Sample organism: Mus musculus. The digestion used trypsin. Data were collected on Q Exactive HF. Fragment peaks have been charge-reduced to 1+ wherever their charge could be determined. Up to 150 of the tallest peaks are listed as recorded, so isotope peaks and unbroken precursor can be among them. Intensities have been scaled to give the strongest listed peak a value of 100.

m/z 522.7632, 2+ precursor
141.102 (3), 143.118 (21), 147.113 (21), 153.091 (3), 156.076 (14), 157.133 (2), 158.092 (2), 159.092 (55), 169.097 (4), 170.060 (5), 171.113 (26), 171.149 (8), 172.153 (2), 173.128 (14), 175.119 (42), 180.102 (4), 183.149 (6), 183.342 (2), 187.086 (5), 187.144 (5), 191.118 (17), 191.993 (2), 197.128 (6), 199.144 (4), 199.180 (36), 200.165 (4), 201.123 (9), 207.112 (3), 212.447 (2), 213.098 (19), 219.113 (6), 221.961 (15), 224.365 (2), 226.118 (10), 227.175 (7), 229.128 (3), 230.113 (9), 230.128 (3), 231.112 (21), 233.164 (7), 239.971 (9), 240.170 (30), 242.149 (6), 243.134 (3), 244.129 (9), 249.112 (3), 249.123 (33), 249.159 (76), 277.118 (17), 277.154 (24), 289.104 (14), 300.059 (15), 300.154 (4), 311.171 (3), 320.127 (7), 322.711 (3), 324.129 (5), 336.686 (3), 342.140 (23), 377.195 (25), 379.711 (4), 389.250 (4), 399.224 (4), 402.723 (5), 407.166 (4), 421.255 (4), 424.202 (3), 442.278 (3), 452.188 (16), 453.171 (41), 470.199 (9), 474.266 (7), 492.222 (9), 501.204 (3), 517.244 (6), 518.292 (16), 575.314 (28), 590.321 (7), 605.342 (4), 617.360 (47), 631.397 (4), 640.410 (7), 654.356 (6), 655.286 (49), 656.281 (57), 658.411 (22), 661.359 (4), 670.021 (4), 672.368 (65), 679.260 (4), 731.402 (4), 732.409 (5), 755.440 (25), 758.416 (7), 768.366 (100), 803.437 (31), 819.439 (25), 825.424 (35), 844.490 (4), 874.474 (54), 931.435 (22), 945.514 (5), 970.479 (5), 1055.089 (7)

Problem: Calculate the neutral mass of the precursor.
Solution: By the relation M = (m/z − 1.00728) × 2, M is 1043.512 Da.

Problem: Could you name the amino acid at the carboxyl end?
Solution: Arginine, written R.

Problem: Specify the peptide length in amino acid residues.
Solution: Its length is 8 residues.

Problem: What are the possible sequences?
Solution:
#1 LYLYDMAR | 99%

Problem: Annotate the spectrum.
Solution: 175.119 y1; 377.195 y3; 492.222 y4; 655.286 y5; 768.366 y6; 931.435 y7; 277.154 b2; 158.092 y1-NH3; 229.128 y2-NH3; 249.159 a2

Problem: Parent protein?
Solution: CST complex subunit TEN1 (Ten1, Q9D7K2), residues 31 to 38.

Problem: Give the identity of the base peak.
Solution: The ion at m/z 768.366 is y6, corresponding to the last 6 residues (LYDMAR), charge 1+.

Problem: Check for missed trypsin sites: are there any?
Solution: No, none.